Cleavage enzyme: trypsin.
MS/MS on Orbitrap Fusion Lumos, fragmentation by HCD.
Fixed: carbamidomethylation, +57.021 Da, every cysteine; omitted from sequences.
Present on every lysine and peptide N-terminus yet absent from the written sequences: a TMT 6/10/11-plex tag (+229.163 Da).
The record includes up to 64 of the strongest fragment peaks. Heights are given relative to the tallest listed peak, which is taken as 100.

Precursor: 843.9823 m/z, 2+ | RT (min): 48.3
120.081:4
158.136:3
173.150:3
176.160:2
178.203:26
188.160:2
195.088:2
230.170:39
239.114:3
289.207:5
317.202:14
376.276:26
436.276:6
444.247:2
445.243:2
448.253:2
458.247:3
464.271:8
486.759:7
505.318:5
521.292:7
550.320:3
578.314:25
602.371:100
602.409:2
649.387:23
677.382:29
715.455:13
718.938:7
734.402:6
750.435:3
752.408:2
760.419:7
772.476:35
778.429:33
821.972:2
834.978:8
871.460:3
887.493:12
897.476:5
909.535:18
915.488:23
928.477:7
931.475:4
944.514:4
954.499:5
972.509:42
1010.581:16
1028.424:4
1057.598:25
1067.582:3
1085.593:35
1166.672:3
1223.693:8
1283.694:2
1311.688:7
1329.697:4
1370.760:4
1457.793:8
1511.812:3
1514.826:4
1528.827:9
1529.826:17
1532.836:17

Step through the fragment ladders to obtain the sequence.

Precursor (2+) at m/z 843.9823: neutral mass 1685.950 Da.

From a start of water plus a proton (19.018), the y ions read from the C-terminal end:
y1 376.276: +357.258 = K(+229.16)
y2 505.318: +129.042 = E
y3 602.371: +97.053 = P
y4 715.455: +113.084 = L/I
y5 772.476: +57.021 = G
y6 909.535: +137.059 = H
y7 1010.581: +101.046 = T
y ion 1166.672: +156.091 = a gap that could be R, or G + V
y ion 1223.693: +57.021 = G
y ion 1370.760: +147.067 = F
What remains between the final y ion and the whole peptide (MH+)? 316.20 = S with the terminal +229.16

The b ions, taken from the N-terminus, build up from a proton (1.007):
b1 317.202: +316.195 = S with the terminal +229.16
b2 464.271: +147.069 = F
b3 521.292: +57.021 = G
b4 578.314: +57.022 = G
b5 677.382: +99.068 = V
b6 778.429: +101.047 = T
b7 915.488: +137.059 = H
b8 972.509: +57.021 = G
b9 1085.593: +113.084 = L/I
b11 1311.688: +226.095 = a gap that could be E + P
From the final b ion to the whole peptide (MH+ minus water): 357.26 = K(+229.16)

Match = SFGGVTHGLPEK, mass (calc.) = 1685.951 Da. These steps cannot tell L from I.

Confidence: 0.99
Assigned peaks: 376.28 -> y1, 505.32 -> y2, 602.37 -> y3, 715.46 -> y4, 772.48 -> y5, 909.54 -> y6, 1010.58 -> y7, 1166.67 -> y9, 1223.69 -> y10, 1370.76 -> y11, 317.20 -> b1, 464.27 -> b2, 521.29 -> b3, 578.31 -> b4, 677.38 -> b5, 778.43 -> b6, 915.49 -> b7, 458.25 -> b7 2+, 972.51 -> b8, 486.76 -> b8 2+, 1085.59 -> b9, 1311.69 -> b11, 760.42 -> b6-H2O, 897.48 -> b7-H2O, 954.50 -> b8-H2O, 1067.58 -> b9-H2O, 289.21 -> a1, 436.28 -> a2, 550.32 -> a4, 649.39 -> a5, 750.44 -> a6, 887.49 -> a7, 944.51 -> a8, 1057.60 -> a9, 1283.69 -> a11, 834.98 -> precursor-H2O 2+, 195.09 -> internal-HG, 239.11 -> internal-TH, 120.08 -> imm F, 230.17 -> intact tag